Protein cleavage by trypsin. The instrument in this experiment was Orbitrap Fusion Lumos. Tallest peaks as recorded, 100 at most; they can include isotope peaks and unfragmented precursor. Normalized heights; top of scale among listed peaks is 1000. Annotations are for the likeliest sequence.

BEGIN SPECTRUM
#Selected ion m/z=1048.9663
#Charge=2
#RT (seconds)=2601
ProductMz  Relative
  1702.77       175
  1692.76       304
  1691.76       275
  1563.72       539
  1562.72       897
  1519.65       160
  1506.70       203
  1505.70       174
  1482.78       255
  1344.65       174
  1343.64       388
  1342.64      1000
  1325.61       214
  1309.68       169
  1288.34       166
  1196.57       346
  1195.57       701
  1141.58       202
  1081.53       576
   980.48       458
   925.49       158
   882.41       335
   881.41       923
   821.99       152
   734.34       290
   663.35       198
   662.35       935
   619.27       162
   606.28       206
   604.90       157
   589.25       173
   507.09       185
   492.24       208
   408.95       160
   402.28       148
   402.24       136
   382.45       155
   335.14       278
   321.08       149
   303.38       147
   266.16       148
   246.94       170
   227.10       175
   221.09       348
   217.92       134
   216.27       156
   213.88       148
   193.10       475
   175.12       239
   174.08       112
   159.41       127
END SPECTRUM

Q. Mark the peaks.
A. [(175.12, "y1 +R"), (492.24, "y4 +STE"), (606.28, "y5 +N"), (734.34, "y6 +Q"), (881.41, "y7 +F"), (980.48, "y8 +V"), (1081.53, "y9 +T"), (1195.57, "y10 +N"), (1342.64, "y11 +F"), (1505.70, "y12 +Y"), (1562.72, "y13 +G"), (1691.76, "y14 +E"), (221.09, "b2 +GY"), (335.14, "b3 +N"), (589.25, "y5-NH3"), (1325.61, "y11-NH3"), (193.10, "a2"), (882.41, "y7 isotope"), (1196.57, "y10 isotope"), (1343.64, "y11 isotope"), (1344.65, "y11 2nd isotope"), (1506.70, "y12 isotope"), (1563.72, "y13 isotope"), (1692.76, "y14 isotope")]

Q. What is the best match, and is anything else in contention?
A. GYNAEGYFNTVFQNSTER
Est. probability: 99%

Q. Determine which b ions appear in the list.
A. b2 and b3.

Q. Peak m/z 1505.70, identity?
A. The peak at m/z 1505.70 is assigned to y12, which represents the last 12 residues (YFNTVFQNSTER), charge 1+.

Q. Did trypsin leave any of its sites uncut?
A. The peptide contains none.